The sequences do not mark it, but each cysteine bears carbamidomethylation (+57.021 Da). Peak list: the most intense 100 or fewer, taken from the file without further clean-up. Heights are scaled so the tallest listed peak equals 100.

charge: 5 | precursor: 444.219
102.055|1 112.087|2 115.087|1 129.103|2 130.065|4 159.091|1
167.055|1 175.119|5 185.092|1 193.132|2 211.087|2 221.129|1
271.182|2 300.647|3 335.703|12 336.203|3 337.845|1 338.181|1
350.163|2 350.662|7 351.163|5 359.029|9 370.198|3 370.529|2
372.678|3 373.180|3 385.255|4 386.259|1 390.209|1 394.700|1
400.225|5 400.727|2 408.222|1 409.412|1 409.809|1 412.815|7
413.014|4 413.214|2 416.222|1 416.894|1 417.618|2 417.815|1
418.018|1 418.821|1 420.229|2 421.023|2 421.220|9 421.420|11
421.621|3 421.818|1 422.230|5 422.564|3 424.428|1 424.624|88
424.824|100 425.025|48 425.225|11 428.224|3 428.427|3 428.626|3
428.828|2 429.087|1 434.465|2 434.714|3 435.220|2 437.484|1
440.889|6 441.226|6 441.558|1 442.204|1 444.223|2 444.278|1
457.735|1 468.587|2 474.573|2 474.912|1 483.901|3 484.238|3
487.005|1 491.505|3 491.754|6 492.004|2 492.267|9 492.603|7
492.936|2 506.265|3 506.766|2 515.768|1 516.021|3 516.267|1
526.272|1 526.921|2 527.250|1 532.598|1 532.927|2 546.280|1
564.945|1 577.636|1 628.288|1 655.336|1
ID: RSES[Phospho]WARPRPDEERPLR (prob. 80%) / RS[Phospho]ESWARPRPDEERPLR (prob. 20%)
The fragments leave the site open.
Protein: RAS protein activator like-3 (RASAL3, Q86YV0); Protein positions: 793-809; Taxon: Homo sapiens; Neutral mass: 2216.059 Da
Peaks accounted for (best match): 102.06 imm(E), 112.09 imm(R-NH3), 159.09 imm(W), 175.12 y1, 193.13 y3(2+), 271.18 y4(2+), 335.70 y5(2+), 336.20 y5(2+)+i, 337.85 y8(3+), 338.18 y8(3+)+i, 350.16 b6-H3PO4(2+), 373.18 b3, 385.26 y3, 386.26 y3+i, 400.23 y6(2+), 400.73 y6(2+)+i, 422.23 y10(3+), 422.56 y10(3+)+i, 424.62 precursor-H3PO4(5+), 424.82 precursor-H3PO4(5+)+i, 425.03 precursor-H3PO4(5+)+2i, 425.23 precursor-H3PO4(5+)+3i, 442.20 b4-H3PO4, 457.74 y7(2+), 506.27 y8(2+), 506.77 y8(2+)+i, 628.29 b5-H3PO4

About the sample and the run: The sample comes from Homo sapiens. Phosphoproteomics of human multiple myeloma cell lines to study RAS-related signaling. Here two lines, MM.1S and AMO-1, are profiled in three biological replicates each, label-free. Recorded for this sample: health: multiple myeloma; strain: MM.1S; extract: phosphopeptide enrichment (Fe3+-IMAC). Peptides were generated by digestion with trypsin. Setup: Q Exactive Plus, HCD.